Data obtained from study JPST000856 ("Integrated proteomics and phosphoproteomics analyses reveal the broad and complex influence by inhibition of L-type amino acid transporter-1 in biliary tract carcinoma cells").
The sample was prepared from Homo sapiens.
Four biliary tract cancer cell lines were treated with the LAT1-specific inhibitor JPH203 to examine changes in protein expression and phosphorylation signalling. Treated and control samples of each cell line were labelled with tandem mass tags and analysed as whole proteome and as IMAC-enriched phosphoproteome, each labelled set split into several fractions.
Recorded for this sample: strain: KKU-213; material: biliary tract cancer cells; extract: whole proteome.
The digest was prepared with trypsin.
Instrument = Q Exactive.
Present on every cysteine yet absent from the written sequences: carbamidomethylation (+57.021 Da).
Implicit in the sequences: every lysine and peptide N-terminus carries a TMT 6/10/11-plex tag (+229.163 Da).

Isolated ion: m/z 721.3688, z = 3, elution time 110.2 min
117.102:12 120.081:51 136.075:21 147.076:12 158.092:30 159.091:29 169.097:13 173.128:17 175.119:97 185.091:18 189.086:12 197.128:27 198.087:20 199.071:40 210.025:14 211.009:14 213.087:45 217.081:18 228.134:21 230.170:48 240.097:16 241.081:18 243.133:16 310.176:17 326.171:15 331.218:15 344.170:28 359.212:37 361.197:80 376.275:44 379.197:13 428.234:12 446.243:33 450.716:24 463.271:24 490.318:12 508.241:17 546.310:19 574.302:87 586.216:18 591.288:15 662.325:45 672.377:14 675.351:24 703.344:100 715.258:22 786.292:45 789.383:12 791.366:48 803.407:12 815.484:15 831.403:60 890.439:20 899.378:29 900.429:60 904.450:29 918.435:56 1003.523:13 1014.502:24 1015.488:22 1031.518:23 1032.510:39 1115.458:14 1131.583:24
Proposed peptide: ESQEQSLVQLEATEWR
Match confidence: almost certain
Could also be: none
Formula: C90[13C]4H149N24[15N]O33
Monoisotopic mass: 2161.0854 Da
Precursor mass error: -0.4 ppm
Bond coverage: 14 of 15
From protein: Phostensin (PPP1R18, Q6NYC8)
Residues: 247-262
Precursor neutral mass: 2161.085 Da
Fragment matches:
ion	m/z
y1-NH3	158.092
imm(W)	159.091
y1	175.119
int VQ	228.134
tag ion	230.170
int LE	243.133
a1	331.218
y2-NH3	344.170
b1	359.212
y2	361.197
b2-H2O	428.234
b2	446.243
y8-NH3^2+	508.241
a3	546.310
b3	574.302
y4	591.288
y5	662.325
a4	675.351
b4	703.344
y6	791.366
a5	803.407
b5	831.403
a6	890.439
b6-H2O	900.429
y7	904.450
b6	918.435
a7	1003.523
y8-NH3	1015.488
b7	1031.518
y8	1032.510
y9	1131.583